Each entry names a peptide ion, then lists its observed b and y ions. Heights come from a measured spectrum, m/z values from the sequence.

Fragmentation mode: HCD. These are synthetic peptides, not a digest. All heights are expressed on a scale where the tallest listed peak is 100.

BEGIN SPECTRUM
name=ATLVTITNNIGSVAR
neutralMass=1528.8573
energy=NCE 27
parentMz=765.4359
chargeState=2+
175.119|21 = y1
246.156|8 = y2
286.176|28 = b3
385.245|19 = b4
432.257|8 = y4
486.292|7 = b5
489.278|27 = y5
573.317|6 = y11^2
716.405|12 = y7
814.467|21 = b8
830.448|31 = y8
931.496|92 = y9
1044.580|52 = y10
1145.627|100 = y11
1244.696|17 = y12
END SPECTRUM

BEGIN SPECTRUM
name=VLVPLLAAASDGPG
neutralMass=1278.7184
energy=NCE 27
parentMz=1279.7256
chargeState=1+
173.092|7 = y2
213.160|7 = b2
230.114|6 = y3
312.228|8 = b3
345.140|6 = y4
409.281|6 = b4
432.173|8 = y5
503.210|11 = y6
522.365|24 = b5
574.247|23 = y7
635.449|69 = b6
645.284|26 = y8
706.486|73 = b7
758.368|19 = y9
777.523|91 = b8
848.560|92 = b9
871.452|1 = y10
935.592|22 = b10
968.505|100 = y11
1050.619|23 = b11
1067.573|12 = y12
1107.641|37 = b12
1204.694|2 = b13
END SPECTRUM

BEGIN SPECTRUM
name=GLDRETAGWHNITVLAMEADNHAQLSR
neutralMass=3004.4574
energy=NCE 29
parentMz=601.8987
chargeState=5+
171.113|1 = b2
175.119|6 = y1
262.151|8 = y2
356.198|6 = y6^2
372.188|1 = b7^2
375.181|1 = b10^3
375.235|9 = y3
413.220|15 = y7^2
424.531|14 = y11^3
450.890|1 = b12^3
470.733|18 = y8^2
484.572|5 = b13^3
485.905|2 = y13^3
503.294|14 = y4
506.252|74 = y9^2
555.290|1 = b15^3
562.268|34 = b10^2
570.773|100 = y10^2
571.283|52 = b5
574.331|23 = y5
619.289|37 = b11^2
636.294|95 = y11^2
671.812|83 = y12^2
675.831|40 = b12^2
711.390|11 = y6
726.355|57 = b13^2
728.354|18 = y13^2
743.368|2 = b7
775.889|71 = b14^2
777.888|3 = y14^2
825.433|7 = y7
832.431|45 = b15^2
867.950|34 = b16^2
933.470|2 = b17^2
940.460|5 = y8
986.469|5 = b9
1011.497|6 = y9
1123.528|3 = b10
1140.539|4 = y10
END SPECTRUM

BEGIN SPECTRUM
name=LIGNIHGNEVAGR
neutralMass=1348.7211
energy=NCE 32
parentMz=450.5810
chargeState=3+
175.119|8 = y1
227.175|9 = b2
232.140|4 = y2
284.197|1 = b3
303.178|10 = y3
398.240|2 = b4
402.246|11 = y4
420.210|85 = y8^2
476.752|13 = y9^2
531.289|6 = y5
533.773|5 = y10^2
562.284|81 = y11^2
618.826|23 = y12^2
645.331|13 = y6
702.353|100 = y7
839.412|51 = y8
948.490|1 = b9
952.496|4 = y9
1123.560|1 = y11
END SPECTRUM

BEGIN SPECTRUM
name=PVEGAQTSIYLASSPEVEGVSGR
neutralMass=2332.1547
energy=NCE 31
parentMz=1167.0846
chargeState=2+
175.119|6 = y1
197.128|29 = b2
232.140|7 = y2
319.172|24 = y3
326.171|39 = b3
383.193|26 = b4
418.241|3 = y4
454.230|34 = b5
475.262|38 = y5
582.288|38 = b6
604.305|23 = y6
683.336|21 = b7
703.373|20 = y7
770.368|18 = b8
883.452|13 = b9
929.469|70 = y9
1016.501|42 = y10
1046.515|13 = b10
1103.533|75 = y11
1159.599|12 = b11
1174.570|98 = y12
1230.636|6 = b12
1287.654|64 = y13
1317.668|3 = b13
1404.701|3 = b14
1450.717|100 = y14
1563.801|22 = y15
1650.833|33 = y16
1751.881|24 = y17
1879.940|9 = y18
1950.977|2 = y19
END SPECTRUM

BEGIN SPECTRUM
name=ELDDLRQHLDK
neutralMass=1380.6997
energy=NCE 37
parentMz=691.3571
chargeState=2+
147.113|58 = y1
243.134|15 = b2
262.140|100 = y2
375.224|39 = y3
455.267|41 = y7^2
504.249|20 = b8^2
512.283|8 = y4
512.780|9 = y8^2
618.304|43 = b10^2
626.836|5 = y10^2
640.341|7 = y5
742.373|22 = b6
796.442|15 = y6
870.432|42 = b7
909.526|27 = y7
1007.490|55 = b8
1024.553|17 = y8
1120.575|18 = b9
1139.580|37 = y9
1235.601|12 = b10
END SPECTRUM

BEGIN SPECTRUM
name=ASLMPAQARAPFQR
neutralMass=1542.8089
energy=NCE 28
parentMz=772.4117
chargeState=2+
175.119|100 = y1
272.160|82 = b3
403.201|25 = b4
547.299|36 = y4
571.315|74 = y10^2
618.336|24 = y5
636.835|14 = y11^2
926.488|23 = b9
997.525|29 = b10
1141.623|25 = y10
1369.704|57 = b13
END SPECTRUM

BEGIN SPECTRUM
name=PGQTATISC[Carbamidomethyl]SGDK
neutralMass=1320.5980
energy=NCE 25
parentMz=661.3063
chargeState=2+
147.113|38 = y1
155.081|22 = b2
283.140|74 = b3
319.161|7 = y3
384.188|34 = b4
406.193|8 = y4
455.225|28 = b5
556.273|19 = b6
566.224|17 = y5
584.269|19 = y11^2
653.256|100 = y6
669.357|8 = b7
766.340|37 = y7
867.388|98 = y8
938.425|57 = y9
1039.472|61 = y10
1175.500|18 = b12
1224.552|29 = y12
END SPECTRUM